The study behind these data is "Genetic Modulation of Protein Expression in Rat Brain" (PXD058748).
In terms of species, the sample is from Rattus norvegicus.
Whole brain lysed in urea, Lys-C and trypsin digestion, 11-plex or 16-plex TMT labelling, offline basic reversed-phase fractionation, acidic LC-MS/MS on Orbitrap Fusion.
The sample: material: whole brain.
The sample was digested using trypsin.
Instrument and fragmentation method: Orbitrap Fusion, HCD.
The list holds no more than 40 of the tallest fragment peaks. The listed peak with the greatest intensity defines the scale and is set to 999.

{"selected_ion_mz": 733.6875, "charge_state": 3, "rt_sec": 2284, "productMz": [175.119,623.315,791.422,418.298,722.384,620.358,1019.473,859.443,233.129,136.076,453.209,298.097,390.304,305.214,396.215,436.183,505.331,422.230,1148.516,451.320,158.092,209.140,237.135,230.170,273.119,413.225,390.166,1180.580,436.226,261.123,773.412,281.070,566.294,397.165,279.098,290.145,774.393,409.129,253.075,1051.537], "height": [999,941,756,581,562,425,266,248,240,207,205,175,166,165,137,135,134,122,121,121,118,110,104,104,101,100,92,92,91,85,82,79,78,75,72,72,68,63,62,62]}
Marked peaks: 175.12 is y(1); 623.32 is y(5); 791.42 is b(5); 418.30 is b(1); 722.38 is y(6); 620.36 is b(3); 1019.47 is y(8); 859.44 is y(7); 233.13 is int(PY-CO); 136.08 is Imm-Y; 453.21 is y(3); 298.10 is int(C(cam)H); 390.30 is a(1); 305.21 is intact tag; 436.18 is y(3)-NH3; 505.33 is b(2); 1148.52 is y(9); 158.09 is y(1)-NH3; 209.14 is int(HV-CO); 237.14 is int(HV); 273.12 is y(2)-NH3; 390.17 is int(PYE); 1180.58 is b(8); 261.12 is int(PY); 773.41 is b(5)-H2O; 566.29 is y(4); 397.17 is int(C(cam)HV); 279.10 is int(YD); 290.15 is y(2); 774.39 is b(5)-NH3; 1051.54 is b(7)
Sequence: (tmtpro)-ISDNGPYEC(cam)HVGIYDR
Probability: 99%
Mods: a TMTpro tag on the N-terminus and carbamidomethylation on C9; Molecular formula: C89[13C]7H144N24[15N]2O31S; Theoretical neutral mass: 2198.0387 Da; Precursor mass error: +0.9 ppm; Backbone bonds with an ion: 13 of 15; From protein: Immunoglobulin superfamily member 21 (Igsf21, M0RAS4); Taxon: Rattus norvegicus; Residues whose order the peaks leave open: N4-G5, P6-Y7